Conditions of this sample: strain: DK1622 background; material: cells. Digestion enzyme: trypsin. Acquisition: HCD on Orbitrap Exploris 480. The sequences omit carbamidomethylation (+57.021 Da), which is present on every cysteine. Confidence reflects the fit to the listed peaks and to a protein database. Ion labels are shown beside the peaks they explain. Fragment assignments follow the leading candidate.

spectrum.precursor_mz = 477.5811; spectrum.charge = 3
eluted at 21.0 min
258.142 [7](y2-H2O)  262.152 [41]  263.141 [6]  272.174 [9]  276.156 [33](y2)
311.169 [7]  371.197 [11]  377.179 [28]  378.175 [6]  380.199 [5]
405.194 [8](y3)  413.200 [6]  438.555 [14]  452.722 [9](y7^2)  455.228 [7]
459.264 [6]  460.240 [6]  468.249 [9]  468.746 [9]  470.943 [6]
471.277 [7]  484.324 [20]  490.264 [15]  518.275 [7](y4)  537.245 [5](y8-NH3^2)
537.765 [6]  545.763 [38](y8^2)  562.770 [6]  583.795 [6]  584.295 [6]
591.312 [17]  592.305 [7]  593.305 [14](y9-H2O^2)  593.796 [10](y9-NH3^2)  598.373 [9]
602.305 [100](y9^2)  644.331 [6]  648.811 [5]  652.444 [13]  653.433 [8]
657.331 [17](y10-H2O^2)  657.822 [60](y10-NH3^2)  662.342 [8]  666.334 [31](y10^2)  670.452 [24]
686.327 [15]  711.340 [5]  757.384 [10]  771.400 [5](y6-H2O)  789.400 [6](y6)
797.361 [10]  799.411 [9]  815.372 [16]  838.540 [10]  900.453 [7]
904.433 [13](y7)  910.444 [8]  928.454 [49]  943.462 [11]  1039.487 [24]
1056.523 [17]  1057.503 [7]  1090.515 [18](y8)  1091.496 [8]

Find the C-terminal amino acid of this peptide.
Glutamate (E)

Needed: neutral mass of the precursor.
Mass (neutral) 1429.721 Da, computed as (m/z − 1.00728) × 3.

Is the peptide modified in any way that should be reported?
The answer is no.

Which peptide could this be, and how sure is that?
VQLWDRDIEKE
Conf.: 99%
Other candidates: nothing close

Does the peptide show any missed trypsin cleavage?
2 missed, following R6 and K10.

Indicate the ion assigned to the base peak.
It is y9^2 at m/z 602.305: the last 9 residues (LWDRDIEKE), charge 2+.

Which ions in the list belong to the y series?
y2, y3, y4, y6, y7, y8, y9 and y10.

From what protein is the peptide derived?
Nucleotide-binding protein MXAN_6564 (MXAN_6564, Q1CY37), residues 277 to 287.